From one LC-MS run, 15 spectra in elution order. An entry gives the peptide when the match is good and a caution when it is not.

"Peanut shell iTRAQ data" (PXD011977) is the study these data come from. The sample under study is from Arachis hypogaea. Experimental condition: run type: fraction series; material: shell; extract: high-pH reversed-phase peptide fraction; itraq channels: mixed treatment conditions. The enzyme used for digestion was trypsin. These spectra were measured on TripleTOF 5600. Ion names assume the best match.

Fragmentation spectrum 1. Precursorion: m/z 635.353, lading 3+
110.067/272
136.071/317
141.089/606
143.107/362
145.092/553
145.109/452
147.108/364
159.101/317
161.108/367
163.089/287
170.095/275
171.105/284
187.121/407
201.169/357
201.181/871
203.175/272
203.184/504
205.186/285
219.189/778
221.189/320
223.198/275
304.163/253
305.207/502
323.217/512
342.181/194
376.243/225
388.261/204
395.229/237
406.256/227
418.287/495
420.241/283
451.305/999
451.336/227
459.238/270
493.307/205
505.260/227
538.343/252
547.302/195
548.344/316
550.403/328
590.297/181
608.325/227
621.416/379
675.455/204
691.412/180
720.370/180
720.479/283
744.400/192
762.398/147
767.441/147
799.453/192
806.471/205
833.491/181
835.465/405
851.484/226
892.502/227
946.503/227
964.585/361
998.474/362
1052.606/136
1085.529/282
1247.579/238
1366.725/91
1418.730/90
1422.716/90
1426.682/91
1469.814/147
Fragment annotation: -
Call: unknown

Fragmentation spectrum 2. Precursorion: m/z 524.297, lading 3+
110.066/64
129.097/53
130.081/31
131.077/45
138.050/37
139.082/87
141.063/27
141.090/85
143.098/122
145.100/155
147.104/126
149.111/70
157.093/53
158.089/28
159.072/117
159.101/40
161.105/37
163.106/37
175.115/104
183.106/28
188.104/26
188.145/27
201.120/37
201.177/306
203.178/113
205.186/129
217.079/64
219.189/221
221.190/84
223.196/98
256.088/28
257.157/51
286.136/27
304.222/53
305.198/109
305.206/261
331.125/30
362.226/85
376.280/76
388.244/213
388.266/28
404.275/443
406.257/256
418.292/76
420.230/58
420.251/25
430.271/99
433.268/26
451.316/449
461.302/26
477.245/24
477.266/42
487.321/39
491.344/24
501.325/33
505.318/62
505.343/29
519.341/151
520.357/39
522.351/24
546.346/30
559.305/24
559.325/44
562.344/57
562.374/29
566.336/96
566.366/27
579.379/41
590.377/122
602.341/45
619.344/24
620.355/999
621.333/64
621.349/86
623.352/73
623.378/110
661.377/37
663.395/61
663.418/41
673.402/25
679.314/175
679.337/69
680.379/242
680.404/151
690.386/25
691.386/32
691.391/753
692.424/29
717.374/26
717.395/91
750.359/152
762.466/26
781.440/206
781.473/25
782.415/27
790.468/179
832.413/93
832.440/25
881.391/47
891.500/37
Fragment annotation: 451.316 = y1 | 566.336 = y2 | 623.378 = y3 | 680.379 = y4 | 781.440 = y5 | 404.275 = b1 | 620.355 = b3 | 691.391 = b4 | 790.468 = b5 | 891.500 = b6 | 487.321 = b2-18 | 602.341 = b3-18 | 376.280 = a1 | 663.395 = a4 | 762.466 = a5 | 331.125 = int(TGGD)
Call: (+304.21)-VTDAVTGGDK(+304.21) (95%)
Mods: an iTRAQ 8-plex tag on the N-terminus and an iTRAQ 8-plex tag on K10
Molecular formula: C53[13C]14H115N17[15N]2O23
Theoretical neutral mass: 1569.8824 Da
Explained intensity: 39%
Bonds covered: 8 of 9
Residues whose order the peaks leave open: T2-D3

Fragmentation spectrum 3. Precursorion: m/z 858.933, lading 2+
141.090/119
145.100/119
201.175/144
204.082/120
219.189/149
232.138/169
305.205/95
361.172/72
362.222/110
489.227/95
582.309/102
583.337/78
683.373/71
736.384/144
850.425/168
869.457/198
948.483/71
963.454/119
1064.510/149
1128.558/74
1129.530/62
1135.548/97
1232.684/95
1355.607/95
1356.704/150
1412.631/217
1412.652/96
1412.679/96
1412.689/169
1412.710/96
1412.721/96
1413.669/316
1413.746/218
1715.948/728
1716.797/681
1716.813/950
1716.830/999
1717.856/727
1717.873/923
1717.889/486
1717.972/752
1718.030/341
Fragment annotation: 232.138 = y2 | 963.454 = y8 | 1064.510 = y9 | 1135.548 = y10 | 1355.607 = y12 | 582.309 = b3 | 1128.558 = b8 | 736.384 = b5-18 | 948.483 = b7-17 | 850.425 = precursor-17^2
Call: (+304.21)-GGYATNPYVEEGR (90%)
Mods: an iTRAQ 8-plex tag on the N-terminus
Molecular formula: C68[13C]7H113N20[15N]O25
Theoretical neutral mass: 1715.8422 Da
Explained intensity: 11%
Bonds covered: 6 of 12
Residues whose order the peaks leave open: G2-Y3, N6-Y8, V9-E11, G12-R13

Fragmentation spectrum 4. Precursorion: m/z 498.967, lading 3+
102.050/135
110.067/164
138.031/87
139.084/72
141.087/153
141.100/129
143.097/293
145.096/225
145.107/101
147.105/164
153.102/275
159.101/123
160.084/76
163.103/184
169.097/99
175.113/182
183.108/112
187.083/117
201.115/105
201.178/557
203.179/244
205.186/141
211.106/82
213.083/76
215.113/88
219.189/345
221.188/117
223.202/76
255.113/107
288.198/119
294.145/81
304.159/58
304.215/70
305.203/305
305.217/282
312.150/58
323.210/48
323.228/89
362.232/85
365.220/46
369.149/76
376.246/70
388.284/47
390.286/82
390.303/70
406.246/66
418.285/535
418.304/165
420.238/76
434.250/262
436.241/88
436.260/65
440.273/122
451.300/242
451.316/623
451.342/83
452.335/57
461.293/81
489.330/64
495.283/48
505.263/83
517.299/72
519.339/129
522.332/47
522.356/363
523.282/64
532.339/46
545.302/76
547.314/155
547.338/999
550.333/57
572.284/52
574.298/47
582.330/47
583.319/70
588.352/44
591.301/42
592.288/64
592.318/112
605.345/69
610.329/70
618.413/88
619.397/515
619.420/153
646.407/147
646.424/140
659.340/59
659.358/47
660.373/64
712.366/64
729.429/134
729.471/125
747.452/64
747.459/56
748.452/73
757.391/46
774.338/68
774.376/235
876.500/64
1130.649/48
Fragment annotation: 451.316 = y1 | 522.356 = y2 | 619.397 = y3 | 748.452 = y4 | 418.304 = b1 | 547.338 = b2 | 646.407 = b3 | 747.452 = b4 | 876.500 = b5 | 390.303 = a1 | 519.339 = a2 | 618.413 = a3
Call: (+304.21)-IEVTEPAK(+304.21) (90%)
Mods: an iTRAQ 8-plex tag on the N-terminus and an iTRAQ 8-plex tag on K8
Molecular formula: C53[13C]14H115N15[15N]2O20
Theoretical neutral mass: 1493.8915 Da
Explained intensity: 24%
Bonds covered: 7 of 7
Residues whose order the peaks leave open: none

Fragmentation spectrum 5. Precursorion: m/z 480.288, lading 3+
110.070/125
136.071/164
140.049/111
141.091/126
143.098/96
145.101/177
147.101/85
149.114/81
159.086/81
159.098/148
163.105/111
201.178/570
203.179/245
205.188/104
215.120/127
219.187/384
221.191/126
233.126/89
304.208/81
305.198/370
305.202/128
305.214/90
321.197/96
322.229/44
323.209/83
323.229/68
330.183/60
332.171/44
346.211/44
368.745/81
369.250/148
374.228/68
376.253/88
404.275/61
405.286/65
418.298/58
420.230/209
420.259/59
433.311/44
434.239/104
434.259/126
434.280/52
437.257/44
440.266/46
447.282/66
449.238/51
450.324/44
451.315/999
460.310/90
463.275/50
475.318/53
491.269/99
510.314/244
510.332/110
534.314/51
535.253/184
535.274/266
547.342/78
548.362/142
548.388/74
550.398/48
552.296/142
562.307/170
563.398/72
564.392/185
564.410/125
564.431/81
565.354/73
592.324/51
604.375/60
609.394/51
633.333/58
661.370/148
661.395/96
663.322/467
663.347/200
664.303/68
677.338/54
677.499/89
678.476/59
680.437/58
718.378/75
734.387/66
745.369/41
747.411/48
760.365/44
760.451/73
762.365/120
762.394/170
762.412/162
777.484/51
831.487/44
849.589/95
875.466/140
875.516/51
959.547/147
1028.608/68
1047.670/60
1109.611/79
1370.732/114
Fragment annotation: 451.315 = y1 | 564.410 = y2 | 677.499 = y3 | 510.332 = y6^2 | 535.274 = b2 | 663.322 = b3 | 762.394 = b4 | 875.466 = b5 | 433.311 = y1-18 | 745.369 = b4-17 | 305.214 = whole tag
Call: (+304.21)-DDQVLIK(+304.21) (70%)

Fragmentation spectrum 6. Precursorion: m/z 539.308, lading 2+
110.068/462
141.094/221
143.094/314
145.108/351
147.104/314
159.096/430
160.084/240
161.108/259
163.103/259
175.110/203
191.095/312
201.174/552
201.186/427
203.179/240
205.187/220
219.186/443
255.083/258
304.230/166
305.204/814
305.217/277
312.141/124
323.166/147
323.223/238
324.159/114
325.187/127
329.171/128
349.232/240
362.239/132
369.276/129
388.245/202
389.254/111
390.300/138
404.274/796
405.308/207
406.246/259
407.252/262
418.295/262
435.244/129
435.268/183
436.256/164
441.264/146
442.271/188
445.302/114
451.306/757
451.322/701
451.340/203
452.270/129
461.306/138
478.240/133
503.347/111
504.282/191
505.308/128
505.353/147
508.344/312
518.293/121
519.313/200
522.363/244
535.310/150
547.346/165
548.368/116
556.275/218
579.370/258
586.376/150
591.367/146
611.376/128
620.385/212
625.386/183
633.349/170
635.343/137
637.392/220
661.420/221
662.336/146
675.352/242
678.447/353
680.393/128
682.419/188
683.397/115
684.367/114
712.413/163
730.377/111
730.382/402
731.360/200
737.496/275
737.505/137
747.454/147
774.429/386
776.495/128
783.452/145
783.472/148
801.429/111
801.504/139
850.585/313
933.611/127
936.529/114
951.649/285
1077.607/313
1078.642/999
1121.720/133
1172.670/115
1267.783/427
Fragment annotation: -
Call: none found

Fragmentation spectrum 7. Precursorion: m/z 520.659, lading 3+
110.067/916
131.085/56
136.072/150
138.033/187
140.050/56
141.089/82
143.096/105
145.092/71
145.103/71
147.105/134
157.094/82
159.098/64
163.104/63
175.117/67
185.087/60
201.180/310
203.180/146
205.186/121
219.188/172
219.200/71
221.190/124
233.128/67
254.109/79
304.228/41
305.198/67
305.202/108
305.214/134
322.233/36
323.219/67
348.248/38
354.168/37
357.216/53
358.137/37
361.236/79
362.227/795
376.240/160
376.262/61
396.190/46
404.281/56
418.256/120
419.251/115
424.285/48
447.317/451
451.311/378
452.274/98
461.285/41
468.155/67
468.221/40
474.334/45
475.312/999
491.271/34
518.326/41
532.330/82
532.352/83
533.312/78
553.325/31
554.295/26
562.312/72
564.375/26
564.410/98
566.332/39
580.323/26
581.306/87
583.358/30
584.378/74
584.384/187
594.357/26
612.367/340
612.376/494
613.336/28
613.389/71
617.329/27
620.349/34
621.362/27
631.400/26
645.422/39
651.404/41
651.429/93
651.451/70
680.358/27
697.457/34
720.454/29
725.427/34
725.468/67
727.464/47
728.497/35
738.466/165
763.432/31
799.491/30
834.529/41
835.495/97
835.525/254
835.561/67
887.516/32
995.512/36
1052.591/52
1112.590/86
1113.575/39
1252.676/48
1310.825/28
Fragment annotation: 451.311 = y1 | 564.410 = y2 | 651.429 = y3 | 738.466 = y4 | 835.525 = y5 | 418.256 = y5^2 | 475.312 = b2 | 612.376 = b3 | 725.468 = b4 | 720.454 = y4-18 | 594.357 = b3-18 | 447.317 = a2 | 584.384 = a3 | 461.285 = int(IHIP) | 305.214 = whole tag
Call: (+304.21)-GIHIPSSLK(+304.21) (95%)
Mods: an iTRAQ 8-plex tag on the N-terminus and an iTRAQ 8-plex tag on K9
Molecular formula: C57[13C]14H122N18[15N]2O18
Theoretical neutral mass: 1558.9656 Da
Explained intensity: 32%
Bonds covered: 7 of 8
Residues whose order the peaks leave open: G1-I2

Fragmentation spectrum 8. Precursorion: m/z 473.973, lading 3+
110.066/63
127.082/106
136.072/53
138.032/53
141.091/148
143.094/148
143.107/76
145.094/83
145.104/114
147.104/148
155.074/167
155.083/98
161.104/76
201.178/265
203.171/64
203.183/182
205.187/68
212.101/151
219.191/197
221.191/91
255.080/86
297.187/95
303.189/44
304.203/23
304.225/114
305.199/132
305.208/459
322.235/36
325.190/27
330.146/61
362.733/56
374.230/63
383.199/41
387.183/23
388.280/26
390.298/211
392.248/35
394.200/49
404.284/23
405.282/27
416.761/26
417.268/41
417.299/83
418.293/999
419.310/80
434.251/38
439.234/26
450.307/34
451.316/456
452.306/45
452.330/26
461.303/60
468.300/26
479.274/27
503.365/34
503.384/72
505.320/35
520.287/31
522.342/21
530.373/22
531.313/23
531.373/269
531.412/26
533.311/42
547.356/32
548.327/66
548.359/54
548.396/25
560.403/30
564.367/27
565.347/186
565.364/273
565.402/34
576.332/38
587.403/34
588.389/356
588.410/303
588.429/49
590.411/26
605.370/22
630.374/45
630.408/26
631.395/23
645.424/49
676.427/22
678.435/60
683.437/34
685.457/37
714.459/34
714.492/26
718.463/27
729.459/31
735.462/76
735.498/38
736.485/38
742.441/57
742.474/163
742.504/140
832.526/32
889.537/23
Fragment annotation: 451.316 = y1 | 565.364 = y2 | 678.435 = y3 | 735.462 = y4 | 832.526 = y5 | 416.761 = y5^2 | 889.537 = y6 | 297.187 = y6^3 | 418.293 = b1 | 531.373 = b2 | 588.410 = b3 | 685.457 = b4 | 742.474 = b5 | 548.327 = y2-17 | 390.298 = a1 | 503.384 = a2 | 560.403 = a3 | 468.300 = precursor-17^3 | 212.101 = int(GPG)
Call: (+304.21)-LLGPGLNK(+304.21) (90%)
Mods: an iTRAQ 8-plex tag on the N-terminus and an iTRAQ 8-plex tag on K8
Molecular formula: C51[13C]14H114N16[15N]2O16
Theoretical neutral mass: 1418.9071 Da
Explained intensity: 37%
Bonds covered: 7 of 7
Residues whose order the peaks leave open: none

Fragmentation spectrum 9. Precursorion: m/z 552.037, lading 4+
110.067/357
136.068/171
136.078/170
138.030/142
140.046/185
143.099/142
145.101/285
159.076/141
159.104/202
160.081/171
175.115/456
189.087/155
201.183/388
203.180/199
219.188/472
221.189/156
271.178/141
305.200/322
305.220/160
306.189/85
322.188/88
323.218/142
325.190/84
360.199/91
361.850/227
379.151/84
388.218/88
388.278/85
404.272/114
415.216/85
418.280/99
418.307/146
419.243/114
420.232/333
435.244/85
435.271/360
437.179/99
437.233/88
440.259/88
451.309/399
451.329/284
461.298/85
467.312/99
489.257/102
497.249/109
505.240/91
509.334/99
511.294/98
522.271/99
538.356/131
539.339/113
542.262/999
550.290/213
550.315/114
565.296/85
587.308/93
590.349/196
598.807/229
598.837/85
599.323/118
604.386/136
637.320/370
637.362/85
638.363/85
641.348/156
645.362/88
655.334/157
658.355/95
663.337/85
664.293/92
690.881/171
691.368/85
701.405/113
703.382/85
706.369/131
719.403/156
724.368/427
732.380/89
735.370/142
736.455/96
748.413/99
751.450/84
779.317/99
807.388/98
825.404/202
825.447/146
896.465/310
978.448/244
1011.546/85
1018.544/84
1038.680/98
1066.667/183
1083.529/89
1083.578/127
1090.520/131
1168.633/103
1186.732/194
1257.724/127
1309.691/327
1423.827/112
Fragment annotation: -
Call: no reliable match

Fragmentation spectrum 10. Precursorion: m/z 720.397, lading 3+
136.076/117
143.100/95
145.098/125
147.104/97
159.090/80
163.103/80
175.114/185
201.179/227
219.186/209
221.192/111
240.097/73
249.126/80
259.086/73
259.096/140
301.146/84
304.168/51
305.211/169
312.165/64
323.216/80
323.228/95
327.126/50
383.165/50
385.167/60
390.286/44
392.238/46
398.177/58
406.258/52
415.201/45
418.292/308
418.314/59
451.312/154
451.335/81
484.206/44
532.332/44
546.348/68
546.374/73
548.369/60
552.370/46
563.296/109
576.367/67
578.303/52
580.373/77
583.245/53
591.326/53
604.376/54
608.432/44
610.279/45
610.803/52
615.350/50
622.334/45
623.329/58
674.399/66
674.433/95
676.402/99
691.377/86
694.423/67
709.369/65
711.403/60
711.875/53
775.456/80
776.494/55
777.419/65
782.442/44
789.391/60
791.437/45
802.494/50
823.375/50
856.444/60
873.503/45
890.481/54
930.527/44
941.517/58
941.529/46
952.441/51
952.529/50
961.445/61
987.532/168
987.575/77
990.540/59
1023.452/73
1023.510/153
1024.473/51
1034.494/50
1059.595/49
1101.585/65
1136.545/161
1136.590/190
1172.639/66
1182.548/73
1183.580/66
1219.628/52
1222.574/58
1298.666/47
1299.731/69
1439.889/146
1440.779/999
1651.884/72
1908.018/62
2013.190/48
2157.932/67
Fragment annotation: 563.296 = y5 | 775.456 = y7 | 890.481 = y8 | 987.532 = y9 | 1101.585 = y10 | 418.292 = b1 | 546.348 = b2 | 930.527 = b5 | 1172.639 = b7
Call: (+304.21)-LQQQQQNPDVIGSMLR (90%)
Mods: an iTRAQ 8-plex tag on the N-terminus
Molecular formula: C84[13C]7H155N28[15N]O29S
Theoretical neutral mass: 2158.1471 Da
Explained intensity: 11%
Bonds covered: 8 of 15
Residues whose order the peaks leave open: V10-I11, G12-R16

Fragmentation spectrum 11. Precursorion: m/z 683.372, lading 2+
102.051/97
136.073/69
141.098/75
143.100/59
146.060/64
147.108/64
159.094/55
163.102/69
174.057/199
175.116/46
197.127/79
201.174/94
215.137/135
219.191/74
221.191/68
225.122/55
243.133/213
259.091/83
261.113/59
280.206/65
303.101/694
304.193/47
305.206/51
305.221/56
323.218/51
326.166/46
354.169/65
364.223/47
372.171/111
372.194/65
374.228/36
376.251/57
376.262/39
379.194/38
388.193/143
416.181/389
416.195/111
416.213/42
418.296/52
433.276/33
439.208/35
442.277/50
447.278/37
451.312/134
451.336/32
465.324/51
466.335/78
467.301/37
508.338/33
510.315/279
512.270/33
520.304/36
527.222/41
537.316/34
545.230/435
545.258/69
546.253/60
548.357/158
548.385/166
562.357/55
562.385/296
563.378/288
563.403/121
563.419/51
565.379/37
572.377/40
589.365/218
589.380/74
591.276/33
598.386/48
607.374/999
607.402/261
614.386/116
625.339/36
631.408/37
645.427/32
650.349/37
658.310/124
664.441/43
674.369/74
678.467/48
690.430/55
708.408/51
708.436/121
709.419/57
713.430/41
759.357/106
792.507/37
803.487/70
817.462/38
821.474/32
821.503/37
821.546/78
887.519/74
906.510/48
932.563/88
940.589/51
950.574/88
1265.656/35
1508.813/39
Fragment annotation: -
Call: no peptide assigned

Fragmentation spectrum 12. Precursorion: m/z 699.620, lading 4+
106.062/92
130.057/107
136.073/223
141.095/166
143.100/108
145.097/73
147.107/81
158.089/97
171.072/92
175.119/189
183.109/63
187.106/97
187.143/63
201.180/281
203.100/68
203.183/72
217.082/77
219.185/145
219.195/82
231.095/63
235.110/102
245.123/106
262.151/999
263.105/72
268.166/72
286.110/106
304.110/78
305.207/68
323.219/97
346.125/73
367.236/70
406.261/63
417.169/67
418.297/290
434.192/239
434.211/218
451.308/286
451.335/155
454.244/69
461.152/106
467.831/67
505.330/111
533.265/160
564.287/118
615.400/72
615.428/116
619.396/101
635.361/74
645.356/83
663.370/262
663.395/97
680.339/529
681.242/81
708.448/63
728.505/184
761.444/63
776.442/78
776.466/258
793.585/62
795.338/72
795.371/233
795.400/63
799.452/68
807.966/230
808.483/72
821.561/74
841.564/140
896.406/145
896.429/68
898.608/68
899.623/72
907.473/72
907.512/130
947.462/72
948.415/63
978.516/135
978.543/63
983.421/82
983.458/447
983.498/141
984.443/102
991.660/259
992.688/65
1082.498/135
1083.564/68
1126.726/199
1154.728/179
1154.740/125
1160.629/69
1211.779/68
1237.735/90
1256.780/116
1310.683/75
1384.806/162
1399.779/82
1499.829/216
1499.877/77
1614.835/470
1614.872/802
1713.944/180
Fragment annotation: -
Call: unidentified

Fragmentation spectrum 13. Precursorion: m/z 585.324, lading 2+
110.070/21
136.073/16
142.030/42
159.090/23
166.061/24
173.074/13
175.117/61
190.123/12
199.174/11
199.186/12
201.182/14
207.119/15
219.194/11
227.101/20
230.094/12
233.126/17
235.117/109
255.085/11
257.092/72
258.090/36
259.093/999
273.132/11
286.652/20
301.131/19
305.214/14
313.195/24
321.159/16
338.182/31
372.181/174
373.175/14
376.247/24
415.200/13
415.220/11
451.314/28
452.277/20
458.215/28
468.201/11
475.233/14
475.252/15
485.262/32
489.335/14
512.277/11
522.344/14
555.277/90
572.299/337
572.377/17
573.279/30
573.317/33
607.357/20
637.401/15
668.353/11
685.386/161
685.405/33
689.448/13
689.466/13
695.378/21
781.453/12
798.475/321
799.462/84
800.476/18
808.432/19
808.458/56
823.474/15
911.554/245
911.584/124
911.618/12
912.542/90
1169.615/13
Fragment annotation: -
Call: no reliable match

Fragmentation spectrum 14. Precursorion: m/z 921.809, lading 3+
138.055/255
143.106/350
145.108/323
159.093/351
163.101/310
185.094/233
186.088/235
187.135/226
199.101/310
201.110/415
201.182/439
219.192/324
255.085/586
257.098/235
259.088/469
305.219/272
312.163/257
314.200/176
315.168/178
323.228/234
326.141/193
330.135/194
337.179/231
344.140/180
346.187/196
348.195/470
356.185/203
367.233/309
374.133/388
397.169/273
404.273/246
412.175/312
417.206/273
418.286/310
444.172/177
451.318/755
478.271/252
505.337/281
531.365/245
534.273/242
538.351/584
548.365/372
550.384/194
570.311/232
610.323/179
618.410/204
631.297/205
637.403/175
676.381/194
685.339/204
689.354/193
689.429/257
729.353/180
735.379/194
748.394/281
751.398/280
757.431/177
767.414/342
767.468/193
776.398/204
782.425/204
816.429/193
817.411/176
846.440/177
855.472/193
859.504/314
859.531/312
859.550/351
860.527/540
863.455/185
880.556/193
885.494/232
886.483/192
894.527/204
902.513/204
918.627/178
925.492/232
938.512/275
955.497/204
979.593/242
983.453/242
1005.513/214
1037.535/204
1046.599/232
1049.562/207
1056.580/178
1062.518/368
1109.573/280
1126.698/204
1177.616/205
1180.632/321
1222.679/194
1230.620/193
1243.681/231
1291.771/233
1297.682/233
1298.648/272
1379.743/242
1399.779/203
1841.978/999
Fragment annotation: -
Call: not identified

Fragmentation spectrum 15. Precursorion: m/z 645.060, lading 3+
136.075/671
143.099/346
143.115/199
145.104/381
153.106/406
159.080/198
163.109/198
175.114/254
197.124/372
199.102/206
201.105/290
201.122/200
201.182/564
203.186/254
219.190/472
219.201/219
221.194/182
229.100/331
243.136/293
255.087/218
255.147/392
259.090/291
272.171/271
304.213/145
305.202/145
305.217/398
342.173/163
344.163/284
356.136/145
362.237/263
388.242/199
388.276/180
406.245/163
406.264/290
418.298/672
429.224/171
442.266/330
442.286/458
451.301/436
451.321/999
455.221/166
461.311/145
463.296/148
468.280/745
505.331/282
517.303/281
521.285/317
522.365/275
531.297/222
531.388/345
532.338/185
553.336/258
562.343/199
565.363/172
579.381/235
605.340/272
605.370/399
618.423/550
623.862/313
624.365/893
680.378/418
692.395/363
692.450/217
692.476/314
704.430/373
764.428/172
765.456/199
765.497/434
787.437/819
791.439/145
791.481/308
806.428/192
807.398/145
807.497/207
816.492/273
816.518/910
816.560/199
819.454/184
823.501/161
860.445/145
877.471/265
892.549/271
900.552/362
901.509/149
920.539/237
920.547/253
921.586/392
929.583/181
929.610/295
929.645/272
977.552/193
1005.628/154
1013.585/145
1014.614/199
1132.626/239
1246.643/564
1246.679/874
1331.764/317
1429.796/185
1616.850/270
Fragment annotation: 451.321 = y1 | 579.381 = y2 | 692.450 = y3 | 823.501 = y4 | 920.547 = y5 | 406.264 = b1 | 553.336 = b2 | 624.365 = b3 | 787.437 = b4 | 1013.585 = b6 | 562.343 = y2-17 | 136.075 = immonium Y
Call: (+304.21)-TFAYLLPMLQK(+304.21) (95%)
Mods: an iTRAQ 8-plex tag on the N-terminus and an iTRAQ 8-plex tag on K11
Molecular formula: C78[13C]14H149N19[15N]2O21S
Theoretical neutral mass: 1932.1368 Da
Explained intensity: 17%
Bonds covered: 9 of 10
Residues whose order the peaks leave open: none